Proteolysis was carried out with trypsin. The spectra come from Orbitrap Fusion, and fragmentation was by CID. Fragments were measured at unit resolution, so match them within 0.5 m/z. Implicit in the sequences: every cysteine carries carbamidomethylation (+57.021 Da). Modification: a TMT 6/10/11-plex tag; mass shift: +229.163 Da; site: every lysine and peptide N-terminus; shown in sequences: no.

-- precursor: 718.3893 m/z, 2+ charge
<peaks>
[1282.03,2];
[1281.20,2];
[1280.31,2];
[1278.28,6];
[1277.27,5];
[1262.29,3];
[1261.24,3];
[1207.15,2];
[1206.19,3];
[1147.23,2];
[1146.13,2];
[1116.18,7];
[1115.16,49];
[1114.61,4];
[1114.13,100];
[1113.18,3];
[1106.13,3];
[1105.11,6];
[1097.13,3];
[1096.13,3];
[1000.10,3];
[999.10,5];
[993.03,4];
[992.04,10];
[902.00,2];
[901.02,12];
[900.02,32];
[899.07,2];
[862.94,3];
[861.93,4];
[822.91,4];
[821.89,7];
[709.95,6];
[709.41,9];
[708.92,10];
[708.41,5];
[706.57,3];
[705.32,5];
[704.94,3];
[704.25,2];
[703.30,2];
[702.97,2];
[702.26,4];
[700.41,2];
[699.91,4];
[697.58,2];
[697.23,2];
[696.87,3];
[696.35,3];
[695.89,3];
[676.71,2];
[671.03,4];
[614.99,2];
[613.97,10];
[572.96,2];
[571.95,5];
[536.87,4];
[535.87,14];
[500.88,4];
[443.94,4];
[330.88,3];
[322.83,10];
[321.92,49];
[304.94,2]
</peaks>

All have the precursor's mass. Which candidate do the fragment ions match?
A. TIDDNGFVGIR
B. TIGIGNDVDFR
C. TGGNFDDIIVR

The answer is B, TIGIGNDVDFR. Matching b and y ions: 5 for A, 14 for B and 6 for C.

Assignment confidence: 99%
Annotation:
- y2, 321.92
- y4, 535.87
- y7, 821.89
- y9, 992.04
- y10, 1105.11
- b1, 330.88
- b2, 443.94
- b3, 500.88
- b4, 613.97
- b5, 671.03
- b7, 900.02
- b8, 999.10
- b9, 1114.13
- b10, 1261.24
- b9-H2O, 1096.13
- parent-H2O++, 708.92
- y4 isotope, 536.87
- b4 isotope, 614.99
- y7 isotope, 822.91
- b7 isotope, 901.02
- y9 isotope, 993.03
- b8 isotope, 1000.10
- y10 isotope, 1106.13
- b10 isotope, 1262.29